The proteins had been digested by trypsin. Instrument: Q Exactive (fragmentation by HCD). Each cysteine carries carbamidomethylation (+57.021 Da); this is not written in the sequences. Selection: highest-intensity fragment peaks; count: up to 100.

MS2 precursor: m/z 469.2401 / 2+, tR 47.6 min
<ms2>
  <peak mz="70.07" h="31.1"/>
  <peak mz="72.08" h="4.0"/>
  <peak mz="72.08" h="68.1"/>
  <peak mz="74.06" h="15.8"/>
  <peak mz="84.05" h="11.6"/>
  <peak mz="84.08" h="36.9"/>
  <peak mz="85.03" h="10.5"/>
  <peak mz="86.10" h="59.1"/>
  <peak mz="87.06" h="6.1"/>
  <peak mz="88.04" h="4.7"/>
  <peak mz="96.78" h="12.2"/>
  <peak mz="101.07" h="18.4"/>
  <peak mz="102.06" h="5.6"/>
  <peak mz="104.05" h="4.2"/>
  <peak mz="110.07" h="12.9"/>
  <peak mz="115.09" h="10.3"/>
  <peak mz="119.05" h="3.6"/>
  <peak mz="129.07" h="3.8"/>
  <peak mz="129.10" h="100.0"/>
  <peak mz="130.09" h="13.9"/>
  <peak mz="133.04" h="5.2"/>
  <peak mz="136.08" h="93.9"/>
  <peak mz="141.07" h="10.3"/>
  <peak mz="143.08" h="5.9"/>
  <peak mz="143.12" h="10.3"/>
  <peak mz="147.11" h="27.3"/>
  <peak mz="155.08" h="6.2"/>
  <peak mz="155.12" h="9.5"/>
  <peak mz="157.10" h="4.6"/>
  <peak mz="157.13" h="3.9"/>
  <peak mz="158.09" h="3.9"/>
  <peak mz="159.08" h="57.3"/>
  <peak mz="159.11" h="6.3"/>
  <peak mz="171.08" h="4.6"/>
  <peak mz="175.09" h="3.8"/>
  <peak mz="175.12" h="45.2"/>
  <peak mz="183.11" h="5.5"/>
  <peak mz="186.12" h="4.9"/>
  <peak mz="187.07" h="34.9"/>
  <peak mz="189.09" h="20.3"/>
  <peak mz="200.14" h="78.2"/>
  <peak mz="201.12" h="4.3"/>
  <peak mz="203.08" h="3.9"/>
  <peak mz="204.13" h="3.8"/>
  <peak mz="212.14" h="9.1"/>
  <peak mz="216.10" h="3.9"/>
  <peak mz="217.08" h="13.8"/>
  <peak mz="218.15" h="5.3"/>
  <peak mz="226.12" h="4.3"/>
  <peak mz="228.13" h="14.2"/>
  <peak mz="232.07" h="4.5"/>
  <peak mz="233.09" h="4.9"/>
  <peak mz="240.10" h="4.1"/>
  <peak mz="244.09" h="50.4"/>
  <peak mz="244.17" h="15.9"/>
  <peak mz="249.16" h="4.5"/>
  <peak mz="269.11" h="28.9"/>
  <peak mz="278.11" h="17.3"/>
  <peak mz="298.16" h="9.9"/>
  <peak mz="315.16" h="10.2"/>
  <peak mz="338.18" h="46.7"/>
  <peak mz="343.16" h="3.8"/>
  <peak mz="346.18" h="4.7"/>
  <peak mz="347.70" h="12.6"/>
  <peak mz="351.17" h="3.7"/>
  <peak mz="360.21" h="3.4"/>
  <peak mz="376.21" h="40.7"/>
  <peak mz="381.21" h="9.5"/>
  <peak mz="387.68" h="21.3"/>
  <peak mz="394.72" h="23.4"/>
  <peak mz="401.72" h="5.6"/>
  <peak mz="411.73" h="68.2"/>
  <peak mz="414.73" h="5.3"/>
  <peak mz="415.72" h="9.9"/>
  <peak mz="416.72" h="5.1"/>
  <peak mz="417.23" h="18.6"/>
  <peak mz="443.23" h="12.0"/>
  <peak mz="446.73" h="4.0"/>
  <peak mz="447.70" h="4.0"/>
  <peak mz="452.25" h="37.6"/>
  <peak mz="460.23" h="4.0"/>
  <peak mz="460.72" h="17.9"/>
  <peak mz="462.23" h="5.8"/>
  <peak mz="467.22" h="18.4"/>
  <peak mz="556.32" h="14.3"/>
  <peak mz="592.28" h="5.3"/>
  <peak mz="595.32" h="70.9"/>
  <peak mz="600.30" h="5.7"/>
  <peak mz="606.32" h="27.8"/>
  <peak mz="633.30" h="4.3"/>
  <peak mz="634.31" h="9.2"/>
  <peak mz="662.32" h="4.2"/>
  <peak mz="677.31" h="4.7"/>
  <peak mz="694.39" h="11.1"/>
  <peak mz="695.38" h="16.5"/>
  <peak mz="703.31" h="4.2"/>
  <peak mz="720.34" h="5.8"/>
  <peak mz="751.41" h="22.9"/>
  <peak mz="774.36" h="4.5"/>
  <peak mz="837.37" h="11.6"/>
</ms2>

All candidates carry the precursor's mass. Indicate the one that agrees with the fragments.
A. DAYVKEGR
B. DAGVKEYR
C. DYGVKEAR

The answer is B.

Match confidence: confident
Marked peaks: 72.08 [immonium V]; 84.05 [immonium E-H2O]; 84.08 [immonium K-NH3]; 88.04 [a1]; 101.07 [internal AG-CO]; 102.06 [immonium E]; 129.07 [internal AG]; 129.10 [internal GV-CO]; 136.08 [immonium Y]; 157.10 [internal GV]; 158.09 [y1-NH3]; 159.08 [a2]; 175.12 [y1]; 187.07 [b2]; 216.10 [a3]; 228.13 [internal AGV]; 244.09 [b3]; 298.16 [y4²⁺]; 315.16 [a4]; 338.18 [y2]; 343.16 [b4]; 347.70 [y5²⁺]; 376.21 [y6²⁺]; 411.73 [y7²⁺]; 460.72 [p-NH3²⁺]; 467.22 [y3]; 595.32 [y4]; 600.30 [b6]; 694.39 [y5]; 751.41 [y6]